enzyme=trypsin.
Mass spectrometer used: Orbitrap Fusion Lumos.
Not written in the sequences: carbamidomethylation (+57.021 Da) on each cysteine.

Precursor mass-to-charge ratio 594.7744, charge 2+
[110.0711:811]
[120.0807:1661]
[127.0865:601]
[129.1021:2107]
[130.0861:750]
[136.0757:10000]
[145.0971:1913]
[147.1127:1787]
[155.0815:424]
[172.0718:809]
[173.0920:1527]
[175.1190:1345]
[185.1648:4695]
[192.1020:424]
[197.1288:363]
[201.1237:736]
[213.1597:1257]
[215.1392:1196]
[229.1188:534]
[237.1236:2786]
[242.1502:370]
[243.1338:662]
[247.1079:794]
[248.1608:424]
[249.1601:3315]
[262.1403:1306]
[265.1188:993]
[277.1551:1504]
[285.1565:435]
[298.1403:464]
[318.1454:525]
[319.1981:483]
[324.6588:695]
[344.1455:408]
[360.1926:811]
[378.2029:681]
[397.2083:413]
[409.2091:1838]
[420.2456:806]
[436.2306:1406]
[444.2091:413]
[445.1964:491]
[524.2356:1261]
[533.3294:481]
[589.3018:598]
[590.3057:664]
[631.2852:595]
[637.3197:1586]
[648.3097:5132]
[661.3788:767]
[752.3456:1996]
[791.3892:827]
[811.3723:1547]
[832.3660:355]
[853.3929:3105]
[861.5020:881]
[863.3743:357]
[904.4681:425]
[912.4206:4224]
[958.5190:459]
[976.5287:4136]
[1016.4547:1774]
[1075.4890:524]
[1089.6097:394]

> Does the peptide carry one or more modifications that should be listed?
No modification to report.

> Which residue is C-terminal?
K, that is, lysine.

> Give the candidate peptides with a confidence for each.
ATYTDIDFDK
ID confidence: 99%

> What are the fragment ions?
imm(Y)	136.0757
y7	853.3929
y1-H2O	129.1021
y6	752.3456
a2	145.0971
y3	409.2091
y1	147.1127
y8	1016.4547
imm(F)	120.0807
y5	637.3197
b2	173.0920
y2	262.1403
y4	524.2356
y1-NH3	130.0861
b3-H2O	318.1454
b2-H2O	155.0815
internal-DID	344.1455

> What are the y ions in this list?
y1, y2, y3, y4, y5, y6, y7 and y8.

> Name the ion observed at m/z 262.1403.
m/z 262.1403 represents y2, namely the last 2 residues (DK), charge 1+.

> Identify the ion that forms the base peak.
The peak at m/z 136.0757 comes from imm(Y), that is, the immonium ion of tyrosine.